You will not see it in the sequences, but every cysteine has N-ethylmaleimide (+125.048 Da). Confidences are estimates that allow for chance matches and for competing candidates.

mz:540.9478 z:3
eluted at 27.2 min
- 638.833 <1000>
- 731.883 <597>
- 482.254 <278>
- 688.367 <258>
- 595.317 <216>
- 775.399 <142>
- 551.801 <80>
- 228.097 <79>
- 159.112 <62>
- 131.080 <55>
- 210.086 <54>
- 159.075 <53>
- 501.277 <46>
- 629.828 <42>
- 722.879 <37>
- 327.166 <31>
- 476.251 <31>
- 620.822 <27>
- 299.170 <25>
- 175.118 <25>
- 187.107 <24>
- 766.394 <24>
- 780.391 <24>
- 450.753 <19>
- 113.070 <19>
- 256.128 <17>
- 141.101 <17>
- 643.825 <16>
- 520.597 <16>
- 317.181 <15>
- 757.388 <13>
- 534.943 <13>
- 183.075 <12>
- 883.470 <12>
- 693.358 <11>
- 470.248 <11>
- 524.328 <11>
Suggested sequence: ASSVSSTTSASNPLRR [99%]
PTMs: none | Formula: C64H113N23O26 | Calculated monoisotopic mass: 1619.8227 Da | Precursor mass error: -0.7 ppm | Backbone bonds with an ion: 9 of 15 | Order not shown by the fragments: S9-R15
What each peak is:
- 638.833 <1000> "y12 2+"
- 731.883 <597> "y14 2+"
- 482.254 <278> "n/a"
- 688.367 <258> "y13 2+"
- 595.317 <216> "y11 2+"
- 775.399 <142> "y15 2+"
- 551.801 <80> "y10 2+"
- 228.097 <79> "b3-H2O"
- 159.112 <62> "int(SV-CO)"
- 131.080 <55> "a2"
- 210.086 <54> "n/a"
- 159.075 <53> "b2"
- 501.277 <46> "y9 2+"
- 629.828 <42> "y12-H2O 2+"
- 722.879 <37> "y14-H2O 2+"
- 327.166 <31> "b4-H2O"
- 476.251 <31> "n/a"
- 620.822 <27> "n/a"
- 299.170 <25> "n/a"
- 175.118 <25> "y1"
- 187.107 <24> "int(SV)"
- 766.394 <24> "y15-H2O 2+"
- 780.391 <24> "n/a"
- 450.753 <19> "y8 2+"
- 113.070 <19> "n/a"
- 256.128 <17> "n/a"
- 141.101 <17> "n/a"
- 643.825 <16> "n/a"
- 520.597 <16> "n/a"
- 317.181 <15> "n/a"
- 757.388 <13> "n/a"
- 534.943 <13> "parent-H2O 3+"
- 183.075 <12> "n/a"
- 883.470 <12> "y8-NH3"
- 693.358 <11> "n/a"
- 470.248 <11> "n/a"
- 524.328 <11> "y4-NH3"

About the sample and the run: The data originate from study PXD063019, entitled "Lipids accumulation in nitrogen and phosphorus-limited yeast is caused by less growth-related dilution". The study's record names Yarrowia lipolytica and Rhodotorula toruloides. The sample: strain: IFO0880; material: cells; method: label-free data-dependent acquisition, Orbitrap Fusion Lumos. Digestion of the proteins employed trypsin. The method of fragmentation was HCD.